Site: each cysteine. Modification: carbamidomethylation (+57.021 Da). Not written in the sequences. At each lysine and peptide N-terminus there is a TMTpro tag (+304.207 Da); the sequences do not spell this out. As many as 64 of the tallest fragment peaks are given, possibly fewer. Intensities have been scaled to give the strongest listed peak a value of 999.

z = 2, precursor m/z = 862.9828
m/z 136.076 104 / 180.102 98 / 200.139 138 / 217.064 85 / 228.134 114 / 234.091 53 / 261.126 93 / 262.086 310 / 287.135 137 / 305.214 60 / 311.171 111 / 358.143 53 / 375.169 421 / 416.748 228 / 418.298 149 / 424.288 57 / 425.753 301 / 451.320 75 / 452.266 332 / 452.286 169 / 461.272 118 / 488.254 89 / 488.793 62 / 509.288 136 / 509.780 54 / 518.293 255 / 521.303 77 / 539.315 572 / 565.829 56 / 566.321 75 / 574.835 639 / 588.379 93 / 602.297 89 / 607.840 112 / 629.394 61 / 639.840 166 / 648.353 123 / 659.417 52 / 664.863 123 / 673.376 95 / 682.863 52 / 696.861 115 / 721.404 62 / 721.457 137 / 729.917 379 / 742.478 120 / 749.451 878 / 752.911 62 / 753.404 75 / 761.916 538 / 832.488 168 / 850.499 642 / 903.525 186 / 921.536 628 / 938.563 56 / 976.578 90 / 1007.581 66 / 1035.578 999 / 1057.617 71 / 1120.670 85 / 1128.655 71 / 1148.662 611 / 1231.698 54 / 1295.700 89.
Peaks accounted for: {"b1 +F": 452.286, "b2 +S": 539.315, "b4 +PL": 749.451, "b5 +T": 850.499, "b6 +A": 921.536, "b7 +N": 1035.578, "b8 +L": 1148.662, "b9 +M(+15.99)": 1295.700, "b2-H2O": 521.303, "b5-H2O": 832.488, "b6-H2O": 903.525, "b9-CH4SO": 1231.698, "a1": 424.288, "a4": 721.457, "a7": 1007.581, "a8": 1120.670, "internal NL-CO": 200.139, "internal NL": 228.134, "internal M(+15.99)N-CO": 234.091, "internal LM(+15.99)": 261.126, "internal M(+15.99)N": 262.086, "internal TAN": 287.135, "internal NLM(+15.99)": 375.169, "internal LM(+15.99)NL": 488.254, "tag ion": 305.214}
Putative peptide: FSPLTANLM(+15.99)NLLA
Assignment confidence: 0.99
Modifications: oxidation on M9 | Formula: C72[13C]7H130N16[15N]2O22S | Monoisotopic mass: 1723.9503 Da | Cleavages seen: 8 of 12 | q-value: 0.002 | Protein: ATP synthase peripheral stalk subunit OSCP, mitochondrial (Atp5po, Q9DB20) | Protein's organism: Mus musculus

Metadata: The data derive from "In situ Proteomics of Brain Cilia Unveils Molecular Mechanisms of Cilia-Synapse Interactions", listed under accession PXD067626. The biological source of the sample is Mus musculus. Conditions of this sample: extract: streptavidin-enriched biotinylated proteins; fraction: fraction 11. Protease used: trypsin. Fragment ions were generated by HCD.